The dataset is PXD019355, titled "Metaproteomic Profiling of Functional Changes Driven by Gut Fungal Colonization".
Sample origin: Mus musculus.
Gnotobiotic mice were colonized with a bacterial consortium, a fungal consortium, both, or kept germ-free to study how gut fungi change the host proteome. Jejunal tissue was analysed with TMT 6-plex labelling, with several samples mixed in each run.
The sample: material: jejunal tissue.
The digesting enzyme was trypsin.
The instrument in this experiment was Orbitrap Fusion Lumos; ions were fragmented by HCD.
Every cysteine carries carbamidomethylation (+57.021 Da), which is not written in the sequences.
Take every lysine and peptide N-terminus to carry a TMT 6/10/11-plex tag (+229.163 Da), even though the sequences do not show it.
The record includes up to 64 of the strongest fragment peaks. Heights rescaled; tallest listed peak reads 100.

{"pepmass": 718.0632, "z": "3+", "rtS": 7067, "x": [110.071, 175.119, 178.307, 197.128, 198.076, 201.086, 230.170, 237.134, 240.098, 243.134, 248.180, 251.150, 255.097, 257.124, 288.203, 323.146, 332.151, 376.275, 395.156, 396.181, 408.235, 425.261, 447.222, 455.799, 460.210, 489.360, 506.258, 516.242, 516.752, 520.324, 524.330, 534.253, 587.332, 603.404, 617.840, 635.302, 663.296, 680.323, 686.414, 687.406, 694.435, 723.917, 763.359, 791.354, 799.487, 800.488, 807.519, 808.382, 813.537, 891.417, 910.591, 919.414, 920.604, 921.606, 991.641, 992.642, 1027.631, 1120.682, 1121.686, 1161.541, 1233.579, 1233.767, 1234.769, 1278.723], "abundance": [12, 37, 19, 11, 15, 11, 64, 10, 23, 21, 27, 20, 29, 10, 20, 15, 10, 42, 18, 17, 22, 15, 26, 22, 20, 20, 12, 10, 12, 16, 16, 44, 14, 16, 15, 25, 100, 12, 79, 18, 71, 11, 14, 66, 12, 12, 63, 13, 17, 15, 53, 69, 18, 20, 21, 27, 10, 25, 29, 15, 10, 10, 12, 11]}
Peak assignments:
175.119,y1 +R
288.203,y2 +L
425.261,y3 +H
524.330,y4 +V
694.435,y6 +GI
807.519,y7 +L
920.604,y8 +I
991.641,y9 +A
1120.682,y10 +E
1233.767,y11 +L
447.222,b2 +GC
534.253,b3 +S
663.296,b4 +E
791.354,b5 +Q
919.414,b6 +Q
1161.541,b8 +LE
408.235,y3-NH3
516.242,b3-H2O
506.258,a3
635.302,a4
763.359,a5
891.417,a6
201.086,internal EA
237.134,internal VH
243.134,internal LE
251.150,internal HL
257.124,internal QQ
110.071,imm(H)
230.170,cleaved tag
921.606,y8 iso1
1121.686,y10 iso1
1234.769,y11 iso1
Leading candidate: GCSEQQLEAILGIVHLR
P(correct): 99%
Next best: none found
PTMs: only the fixed ones | Calculated monoisotopic mass: 2151.1673 Da | Matched intensity: 59% | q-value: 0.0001 | Protein match: ATP-binding cassette sub-family D member 1 (Abcd1, P48410) | Position in protein: 570-586 | Species: Mus musculus | Neutral mass: 2151.168 Da